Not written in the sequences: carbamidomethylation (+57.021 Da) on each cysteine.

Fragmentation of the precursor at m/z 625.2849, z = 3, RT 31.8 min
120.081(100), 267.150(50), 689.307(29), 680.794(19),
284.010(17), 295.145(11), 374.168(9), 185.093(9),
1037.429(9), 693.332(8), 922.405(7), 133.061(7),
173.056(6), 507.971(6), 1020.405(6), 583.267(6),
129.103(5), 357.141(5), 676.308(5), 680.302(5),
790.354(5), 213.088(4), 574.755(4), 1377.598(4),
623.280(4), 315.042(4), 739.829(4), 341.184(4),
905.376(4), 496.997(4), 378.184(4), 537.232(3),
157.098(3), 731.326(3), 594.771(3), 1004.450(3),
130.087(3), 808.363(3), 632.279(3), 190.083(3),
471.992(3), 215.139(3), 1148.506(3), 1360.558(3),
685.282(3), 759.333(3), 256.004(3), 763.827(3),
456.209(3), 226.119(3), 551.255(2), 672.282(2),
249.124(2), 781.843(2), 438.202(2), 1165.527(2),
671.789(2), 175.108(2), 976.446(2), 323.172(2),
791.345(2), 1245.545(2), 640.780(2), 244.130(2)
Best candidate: FFTTPDKDNDRYPSGN - 99%
Modifications: none | Formula: C82H116N22O29 | Calculated mass: 1872.8279 Da | Explained intensity: 79% | Bond coverage: 13 of 15 | Taxon: Homo sapiens | Measured neutral mass: 1872.833 Da | Residues whose order the peaks leave open: P13-S14
Fragment ions:
120.081  imm(F)
267.150  a2
689.307  y12^2
680.794  y12-NH3^2
295.145  b2
374.168  y4
185.093  PS internal
1037.429  y9
693.332  y6
922.405  y8
133.061  y1
173.056  y2-NH3
1020.405  y9-NH3
583.267  y10^2
357.141  y4-NH3
676.308  y6-NH3
680.302  y12-H2O^2
790.354  y14^2
213.088  PD internal
574.755  y10-NH3^2
1377.598  y12
739.829  y13^2
341.184  PDK internal
905.376  y8-NH3
378.184  b3-H2O
537.232  y5
157.098  PS-CO internal
808.363  y7
190.083  y2
1148.506  y10-NH3
685.282  PDKDND internal
456.209  PDKD internal
249.124  FT internal
781.843  y14-NH3^2
1165.527  y10
640.780  y11^2
244.130  DK internal

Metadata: The sample material stems from Homo sapiens. Fragmentation mode: HCD.